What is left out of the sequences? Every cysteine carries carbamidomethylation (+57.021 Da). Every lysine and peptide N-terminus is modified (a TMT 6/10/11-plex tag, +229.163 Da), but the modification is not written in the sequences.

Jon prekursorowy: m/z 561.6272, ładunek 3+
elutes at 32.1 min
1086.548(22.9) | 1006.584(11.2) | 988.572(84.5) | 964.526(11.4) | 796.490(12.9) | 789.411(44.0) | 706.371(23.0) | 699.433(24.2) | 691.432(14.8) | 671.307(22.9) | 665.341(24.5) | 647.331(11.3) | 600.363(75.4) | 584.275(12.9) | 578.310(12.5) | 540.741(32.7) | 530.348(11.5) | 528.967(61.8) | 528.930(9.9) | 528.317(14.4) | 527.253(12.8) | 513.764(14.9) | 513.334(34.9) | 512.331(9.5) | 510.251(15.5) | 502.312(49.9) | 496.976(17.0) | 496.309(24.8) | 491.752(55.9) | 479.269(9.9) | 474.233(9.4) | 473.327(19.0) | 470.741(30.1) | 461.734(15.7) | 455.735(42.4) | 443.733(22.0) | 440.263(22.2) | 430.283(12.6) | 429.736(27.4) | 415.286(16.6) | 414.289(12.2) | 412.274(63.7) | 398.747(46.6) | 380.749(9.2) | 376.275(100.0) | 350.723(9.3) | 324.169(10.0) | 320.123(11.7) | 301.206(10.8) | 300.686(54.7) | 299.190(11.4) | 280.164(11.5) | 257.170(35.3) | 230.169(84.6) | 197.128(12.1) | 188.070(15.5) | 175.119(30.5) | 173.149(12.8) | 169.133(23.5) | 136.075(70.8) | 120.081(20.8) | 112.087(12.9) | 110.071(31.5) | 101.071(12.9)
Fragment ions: 110.071 [immonium H] | 230.169 [whole tag] | 257.170 [y2 2+] | 300.686 [y3 2+] | 376.275 [y1] | 398.747 [y5 2+] | 412.274 [b2-H3PO4] | 440.263 [y6-H3PO4 2+] | 496.309 [y2-NH3] | 510.251 [b2] | 513.334 [y2] | 528.967 [prec-H3PO4 3+] | 578.310 [y8-H2O 2+] | 600.363 [y3] | 699.433 [y4] | 706.371 [b4] | 789.411 [b5-H3PO4] | 796.490 [y5]
Candidates, best first:
1. S[Phospho]LPVT[Phospho]PVSHK (99%)
Molecular formula: C64[13C]8H123N15[15N]2O24P2 | Calculated mass: 1681.8611 Da | Cleavages seen: 7 of 9 | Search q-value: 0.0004 | Source protein: AMP deaminase (ampd2a, A0A8M1REB8) | Residues: 45-54

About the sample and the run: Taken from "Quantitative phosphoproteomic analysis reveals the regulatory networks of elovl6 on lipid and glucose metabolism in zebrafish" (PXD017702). Biological source: Danio rerio. Digest: trypsin. Tandem mass spectra were obtained on Q Exactive Plus by means of HCD fragmentation.